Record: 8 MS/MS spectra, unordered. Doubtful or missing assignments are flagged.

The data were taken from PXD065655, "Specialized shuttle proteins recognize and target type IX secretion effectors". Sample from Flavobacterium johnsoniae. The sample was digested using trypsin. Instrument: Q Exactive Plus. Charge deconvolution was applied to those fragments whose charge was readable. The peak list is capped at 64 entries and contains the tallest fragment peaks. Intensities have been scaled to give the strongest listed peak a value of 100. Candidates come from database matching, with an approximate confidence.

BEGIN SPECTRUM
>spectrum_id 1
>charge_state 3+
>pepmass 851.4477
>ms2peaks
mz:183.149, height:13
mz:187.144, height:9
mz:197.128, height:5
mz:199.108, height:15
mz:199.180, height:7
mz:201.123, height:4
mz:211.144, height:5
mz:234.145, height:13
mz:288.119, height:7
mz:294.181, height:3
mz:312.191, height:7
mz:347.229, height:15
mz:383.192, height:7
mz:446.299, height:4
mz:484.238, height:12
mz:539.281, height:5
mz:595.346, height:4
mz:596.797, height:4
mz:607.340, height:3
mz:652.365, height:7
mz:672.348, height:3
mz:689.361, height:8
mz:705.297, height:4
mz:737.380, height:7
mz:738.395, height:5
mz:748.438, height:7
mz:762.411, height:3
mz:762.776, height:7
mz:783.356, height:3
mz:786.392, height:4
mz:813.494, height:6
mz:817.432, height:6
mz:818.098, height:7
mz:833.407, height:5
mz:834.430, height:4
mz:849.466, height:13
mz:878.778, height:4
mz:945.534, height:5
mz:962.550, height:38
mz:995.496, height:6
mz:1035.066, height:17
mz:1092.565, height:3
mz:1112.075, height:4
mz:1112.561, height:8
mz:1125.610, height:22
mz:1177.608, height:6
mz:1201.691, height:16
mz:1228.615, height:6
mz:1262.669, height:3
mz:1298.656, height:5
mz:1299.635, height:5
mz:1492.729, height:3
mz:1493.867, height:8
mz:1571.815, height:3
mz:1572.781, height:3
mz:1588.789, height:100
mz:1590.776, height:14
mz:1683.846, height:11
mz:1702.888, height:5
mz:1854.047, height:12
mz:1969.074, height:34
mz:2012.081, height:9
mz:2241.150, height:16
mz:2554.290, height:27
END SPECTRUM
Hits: no confident match

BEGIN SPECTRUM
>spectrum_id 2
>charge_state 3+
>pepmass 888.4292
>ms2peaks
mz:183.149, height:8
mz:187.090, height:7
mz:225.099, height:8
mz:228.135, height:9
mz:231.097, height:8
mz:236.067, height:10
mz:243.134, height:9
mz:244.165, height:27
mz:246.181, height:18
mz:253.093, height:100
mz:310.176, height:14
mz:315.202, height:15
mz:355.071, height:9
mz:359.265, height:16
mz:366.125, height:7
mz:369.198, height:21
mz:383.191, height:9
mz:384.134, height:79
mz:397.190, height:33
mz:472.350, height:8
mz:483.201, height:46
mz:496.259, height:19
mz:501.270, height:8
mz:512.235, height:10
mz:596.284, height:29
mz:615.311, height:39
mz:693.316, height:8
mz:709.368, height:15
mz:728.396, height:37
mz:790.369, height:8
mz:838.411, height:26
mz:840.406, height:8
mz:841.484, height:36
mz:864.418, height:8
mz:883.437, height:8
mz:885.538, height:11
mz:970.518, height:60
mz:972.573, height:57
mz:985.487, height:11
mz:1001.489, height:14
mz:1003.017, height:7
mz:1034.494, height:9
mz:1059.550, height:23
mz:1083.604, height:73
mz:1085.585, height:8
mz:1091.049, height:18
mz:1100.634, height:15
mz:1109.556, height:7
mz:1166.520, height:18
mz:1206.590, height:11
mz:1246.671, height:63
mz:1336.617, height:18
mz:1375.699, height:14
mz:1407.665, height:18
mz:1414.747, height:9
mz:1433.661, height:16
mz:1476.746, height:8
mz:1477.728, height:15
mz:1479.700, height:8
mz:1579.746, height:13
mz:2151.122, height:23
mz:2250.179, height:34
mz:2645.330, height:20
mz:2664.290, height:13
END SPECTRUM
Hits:
1) DHMVLLEFVTAAGITHGMDEWYK (favoured, 75%)
Fragment annotation:
253.09: b2
384.13: b3
483.20: b4
596.28: b5
838.41: b7
496.26: y3
1091.05: y19 2+
1336.62: y11
709.37: b6
310.18: y2
1579.75: y14
985.49: b8
1034.49: y18 2+
225.10: a2
790.37: y14 2+
366.13: b3-H2O

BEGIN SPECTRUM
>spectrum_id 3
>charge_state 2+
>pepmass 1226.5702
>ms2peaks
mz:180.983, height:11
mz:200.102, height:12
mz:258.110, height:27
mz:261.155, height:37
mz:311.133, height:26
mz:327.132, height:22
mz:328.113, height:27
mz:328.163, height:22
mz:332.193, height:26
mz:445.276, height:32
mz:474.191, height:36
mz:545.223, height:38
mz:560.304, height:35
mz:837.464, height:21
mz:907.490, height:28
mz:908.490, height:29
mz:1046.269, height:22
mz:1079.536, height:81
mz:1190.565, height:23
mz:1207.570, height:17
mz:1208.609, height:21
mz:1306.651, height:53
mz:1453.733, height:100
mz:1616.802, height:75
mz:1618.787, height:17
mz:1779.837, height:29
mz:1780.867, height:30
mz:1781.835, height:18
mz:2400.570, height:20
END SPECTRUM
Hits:
1) DTEQAQYYFVQGN(deam)AYLDLANK (secure, 98%)
Taxon: Flavobacterium johnsoniae
Stretches of unproven order: D1-A5, Q6-Y7, F9-Q11, G12-N13, A14-L16, N20-K21
Fragment annotation:
1453.73: y13
1079.54: y10
1616.80: y14
545.22: b5
261.16: y2
560.30: y5
445.28: y4
908.49: y8 iso1
907.49: y8
258.11: EQ internal
328.11: b3-H2O
332.19: y3
1190.57: y11-NH3
327.13: YY internal
328.16: QAQ internal
200.10: QA internal

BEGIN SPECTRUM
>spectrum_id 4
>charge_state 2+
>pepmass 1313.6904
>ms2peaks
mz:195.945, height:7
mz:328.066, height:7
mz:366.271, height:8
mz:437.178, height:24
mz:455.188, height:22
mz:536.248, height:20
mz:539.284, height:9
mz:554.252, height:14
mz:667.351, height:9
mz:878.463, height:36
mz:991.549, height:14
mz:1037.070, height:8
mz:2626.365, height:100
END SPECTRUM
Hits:
1) ANGQ(-nh3)TVLAEGEKINQVLPLEGFSTK (outside chance, 20%)
2) AN(-nh3)GQTVLAEGEKINQVLPLEGFSTK (outside chance, 20%)
The peaks do not settle the modification site.
Fragment annotation for the first candidate:
2626.37: precursor
878.46: y8
437.18: b5-H2O
455.19: b5
536.25: b6-H2O
554.25: b6
991.55: y9
539.28: y5
667.35: b7
1037.07: y19 2+

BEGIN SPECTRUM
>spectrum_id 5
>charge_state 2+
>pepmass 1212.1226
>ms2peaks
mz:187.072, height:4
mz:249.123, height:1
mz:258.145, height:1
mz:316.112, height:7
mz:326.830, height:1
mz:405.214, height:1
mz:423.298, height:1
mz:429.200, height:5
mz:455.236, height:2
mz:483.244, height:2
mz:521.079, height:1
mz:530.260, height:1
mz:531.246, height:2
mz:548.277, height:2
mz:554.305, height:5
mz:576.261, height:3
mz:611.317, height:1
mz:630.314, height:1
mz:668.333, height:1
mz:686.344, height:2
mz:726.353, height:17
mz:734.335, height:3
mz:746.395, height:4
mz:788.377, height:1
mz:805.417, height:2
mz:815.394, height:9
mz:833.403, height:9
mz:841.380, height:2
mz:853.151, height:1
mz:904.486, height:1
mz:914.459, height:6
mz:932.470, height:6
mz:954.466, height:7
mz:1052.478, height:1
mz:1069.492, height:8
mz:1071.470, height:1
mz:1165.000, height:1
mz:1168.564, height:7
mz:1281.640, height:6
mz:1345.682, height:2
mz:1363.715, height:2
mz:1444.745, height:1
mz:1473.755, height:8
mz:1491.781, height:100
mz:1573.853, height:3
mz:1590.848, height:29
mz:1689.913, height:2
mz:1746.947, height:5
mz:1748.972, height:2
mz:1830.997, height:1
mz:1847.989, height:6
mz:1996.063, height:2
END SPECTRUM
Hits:
1) GEELFTGVVPILVDLDGDVNGHK (favoured, 75%)
Fragment annotation:
1491.78: y14
1590.85: y15
726.35: y7
815.39: b8-H2O
833.40: b8
1069.49: y10
1168.56: y11
316.11: b3
954.47: y9
914.46: b9-H2O
932.47: b9
1281.64: y12
1847.99: y18
1746.95: y17
554.31: y5
429.20: b4
187.07: b2
746.40: y14 2+
734.34: b7
576.26: b5
455.24: y4
841.38: y8
1689.91: y16
405.21: FTGV internal
423.30: VPIL internal
249.12: FT internal
258.15: TGV internal

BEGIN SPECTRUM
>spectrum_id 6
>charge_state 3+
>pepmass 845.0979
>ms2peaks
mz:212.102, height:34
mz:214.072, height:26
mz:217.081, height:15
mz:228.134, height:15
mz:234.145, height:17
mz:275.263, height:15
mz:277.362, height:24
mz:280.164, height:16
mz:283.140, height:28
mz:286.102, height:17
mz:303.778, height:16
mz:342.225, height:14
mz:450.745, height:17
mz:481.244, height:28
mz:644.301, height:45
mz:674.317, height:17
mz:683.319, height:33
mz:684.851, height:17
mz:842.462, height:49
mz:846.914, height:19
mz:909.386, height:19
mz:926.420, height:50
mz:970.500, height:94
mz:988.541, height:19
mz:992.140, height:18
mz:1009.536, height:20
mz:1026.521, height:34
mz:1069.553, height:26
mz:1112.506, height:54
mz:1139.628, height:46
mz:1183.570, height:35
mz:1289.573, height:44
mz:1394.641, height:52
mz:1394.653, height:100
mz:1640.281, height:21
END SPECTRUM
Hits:
1) VKDIVTADPSLPNASVQN(deam)GTQYSK (favoured, 75%)
2) VKDIVTADPSLPNASVQNGTQ(deam)YSK (outside chance, 10%)
The peaks do not settle the modification site.
Taxon: Flavobacterium johnsoniae
Fragment annotation for the first candidate:
1394.65: y13
926.42: y8
842.46: b8
1139.63: b11
283.14: PNA internal
909.39: y8-NH3
234.15: y2

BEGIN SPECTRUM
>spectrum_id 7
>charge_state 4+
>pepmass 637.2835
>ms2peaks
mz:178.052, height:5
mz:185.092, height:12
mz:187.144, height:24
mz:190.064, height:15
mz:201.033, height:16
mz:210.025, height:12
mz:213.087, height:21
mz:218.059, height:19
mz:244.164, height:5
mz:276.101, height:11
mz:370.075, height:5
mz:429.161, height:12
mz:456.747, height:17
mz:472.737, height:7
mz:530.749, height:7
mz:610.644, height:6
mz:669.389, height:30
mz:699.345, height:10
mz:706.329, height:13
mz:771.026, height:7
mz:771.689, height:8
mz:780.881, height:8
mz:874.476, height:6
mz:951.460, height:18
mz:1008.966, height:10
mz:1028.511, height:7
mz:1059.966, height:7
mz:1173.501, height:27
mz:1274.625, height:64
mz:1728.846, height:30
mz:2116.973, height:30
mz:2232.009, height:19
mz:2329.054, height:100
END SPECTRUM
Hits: unknown

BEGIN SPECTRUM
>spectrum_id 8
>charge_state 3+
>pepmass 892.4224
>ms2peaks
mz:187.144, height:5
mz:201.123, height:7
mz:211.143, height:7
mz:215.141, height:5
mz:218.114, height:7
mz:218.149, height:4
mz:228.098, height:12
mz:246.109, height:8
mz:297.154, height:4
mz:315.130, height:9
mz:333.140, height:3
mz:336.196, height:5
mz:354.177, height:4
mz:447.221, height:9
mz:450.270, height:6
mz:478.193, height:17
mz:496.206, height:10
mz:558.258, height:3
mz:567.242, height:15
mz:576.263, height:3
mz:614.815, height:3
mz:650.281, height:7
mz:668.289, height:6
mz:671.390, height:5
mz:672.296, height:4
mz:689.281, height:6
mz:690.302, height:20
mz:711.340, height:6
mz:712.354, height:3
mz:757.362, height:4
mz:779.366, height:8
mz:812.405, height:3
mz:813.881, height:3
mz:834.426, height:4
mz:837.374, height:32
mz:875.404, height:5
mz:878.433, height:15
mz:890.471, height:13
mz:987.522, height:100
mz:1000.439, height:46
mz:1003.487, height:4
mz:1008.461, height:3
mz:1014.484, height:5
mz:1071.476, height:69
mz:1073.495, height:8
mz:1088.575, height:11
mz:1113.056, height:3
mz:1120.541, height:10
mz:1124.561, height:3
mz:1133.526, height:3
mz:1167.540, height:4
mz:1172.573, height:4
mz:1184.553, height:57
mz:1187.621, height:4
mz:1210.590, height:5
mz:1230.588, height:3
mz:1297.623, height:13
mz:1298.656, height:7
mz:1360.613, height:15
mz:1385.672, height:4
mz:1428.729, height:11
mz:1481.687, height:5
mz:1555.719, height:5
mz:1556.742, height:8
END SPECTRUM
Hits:
1) (cam)-TSSYATGPANLGNSLIAYFNENDAK (favoured, 75%)
Fragment annotation:
1071.48: y9
1184.55: y10
1000.44: y8
837.37: y7
690.30: y6
478.19: b4-H2O
1360.61: b14-H2O
567.24: b5
228.10: b2-H2O
496.21: b4
1120.54: b11
315.13: b3-H2O
447.22: y4
246.11: b2
201.12: y2-NH3
218.11: a2
650.28: b6-H2O
668.29: b6
1481.69: y13-NH3
218.15: y2
1167.54: y10-NH3
672.30: y6-H2O
558.26: y5-H2O
576.26: y5
333.14: b3